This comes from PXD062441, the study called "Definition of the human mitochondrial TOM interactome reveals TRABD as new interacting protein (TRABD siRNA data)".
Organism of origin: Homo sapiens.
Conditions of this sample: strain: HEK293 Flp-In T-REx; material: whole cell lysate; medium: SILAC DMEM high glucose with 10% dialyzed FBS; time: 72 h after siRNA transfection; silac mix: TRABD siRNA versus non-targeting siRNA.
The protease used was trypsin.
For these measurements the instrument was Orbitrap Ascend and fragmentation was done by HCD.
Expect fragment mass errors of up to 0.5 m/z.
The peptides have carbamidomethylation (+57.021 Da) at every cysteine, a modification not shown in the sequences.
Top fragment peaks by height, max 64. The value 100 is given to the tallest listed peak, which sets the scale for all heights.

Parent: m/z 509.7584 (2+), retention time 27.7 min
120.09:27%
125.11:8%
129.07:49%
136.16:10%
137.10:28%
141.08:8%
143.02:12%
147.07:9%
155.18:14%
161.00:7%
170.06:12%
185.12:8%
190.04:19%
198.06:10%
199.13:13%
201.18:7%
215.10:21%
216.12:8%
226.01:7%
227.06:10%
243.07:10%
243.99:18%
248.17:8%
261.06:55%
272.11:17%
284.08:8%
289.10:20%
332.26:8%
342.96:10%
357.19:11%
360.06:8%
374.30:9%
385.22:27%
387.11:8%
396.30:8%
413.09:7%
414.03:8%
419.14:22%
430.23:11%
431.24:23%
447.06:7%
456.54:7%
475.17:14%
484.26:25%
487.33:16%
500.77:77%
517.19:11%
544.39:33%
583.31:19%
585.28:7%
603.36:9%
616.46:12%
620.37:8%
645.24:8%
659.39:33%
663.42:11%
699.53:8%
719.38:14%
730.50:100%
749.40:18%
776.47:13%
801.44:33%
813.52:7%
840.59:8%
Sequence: QCFVVTEK(+8.01)
Match confidence: confident
Close rivals: -
Mods: a heavy SILAC label on K8
Chemical formula: C38[13C]6H71N9[15N]2O14S
Calculated monoisotopic mass: 1017.5045 Da
Backbone bonds with an ion: 6 of 7
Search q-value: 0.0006
Protein: RNA-binding protein 28 (RBM28, Q9NW13)
Taxon: Homo sapiens
Matched peaks:
120.09 Imm-F
137.10 y1-H2O
155.18 y1
261.06 a2
272.11 b2-NH3
284.08 y2
289.10 b2
385.22 y3
419.14 b3-NH3
484.26 y4
500.77 parent-H2O(2+)
517.19 b4-H2O
583.31 y5
730.50 y6